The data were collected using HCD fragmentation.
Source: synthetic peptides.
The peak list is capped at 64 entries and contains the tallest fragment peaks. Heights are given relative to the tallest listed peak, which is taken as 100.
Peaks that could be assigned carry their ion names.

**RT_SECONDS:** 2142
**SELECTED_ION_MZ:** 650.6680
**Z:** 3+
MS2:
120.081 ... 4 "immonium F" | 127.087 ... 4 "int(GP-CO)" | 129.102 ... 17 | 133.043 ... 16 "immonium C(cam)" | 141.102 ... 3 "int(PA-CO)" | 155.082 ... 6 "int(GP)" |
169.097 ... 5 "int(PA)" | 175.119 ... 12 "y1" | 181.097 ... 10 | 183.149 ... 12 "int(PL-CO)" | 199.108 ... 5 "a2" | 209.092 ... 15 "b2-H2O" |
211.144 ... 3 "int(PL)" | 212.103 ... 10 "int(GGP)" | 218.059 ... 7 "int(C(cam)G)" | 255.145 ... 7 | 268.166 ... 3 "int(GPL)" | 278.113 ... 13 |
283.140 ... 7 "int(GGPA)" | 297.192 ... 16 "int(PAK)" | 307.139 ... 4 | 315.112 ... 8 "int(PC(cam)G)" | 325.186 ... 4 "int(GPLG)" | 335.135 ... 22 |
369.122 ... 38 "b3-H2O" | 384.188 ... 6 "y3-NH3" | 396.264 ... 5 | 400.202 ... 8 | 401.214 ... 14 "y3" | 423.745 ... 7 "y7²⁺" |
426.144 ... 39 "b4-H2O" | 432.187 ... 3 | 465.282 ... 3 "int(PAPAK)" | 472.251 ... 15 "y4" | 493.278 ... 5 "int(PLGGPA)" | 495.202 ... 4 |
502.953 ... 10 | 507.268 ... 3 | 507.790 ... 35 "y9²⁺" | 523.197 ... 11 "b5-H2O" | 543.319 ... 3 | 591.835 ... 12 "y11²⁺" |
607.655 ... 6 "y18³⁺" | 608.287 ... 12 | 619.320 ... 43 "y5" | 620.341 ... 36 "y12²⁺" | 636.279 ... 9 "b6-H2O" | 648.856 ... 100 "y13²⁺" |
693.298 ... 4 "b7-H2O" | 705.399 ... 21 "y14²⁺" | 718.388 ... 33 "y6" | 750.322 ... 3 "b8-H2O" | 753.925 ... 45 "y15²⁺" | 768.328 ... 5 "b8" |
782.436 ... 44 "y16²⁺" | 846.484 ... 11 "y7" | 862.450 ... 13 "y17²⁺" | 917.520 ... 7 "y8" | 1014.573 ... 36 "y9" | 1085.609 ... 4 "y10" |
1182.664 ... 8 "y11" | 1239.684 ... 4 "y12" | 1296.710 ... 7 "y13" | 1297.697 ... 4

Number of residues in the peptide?
Number of residues: 19.

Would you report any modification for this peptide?
Yes, the peptide has carbamidomethylation on C3.

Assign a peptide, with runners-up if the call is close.
- EPC(cam)GPLGGPAPAKVFAPER 99%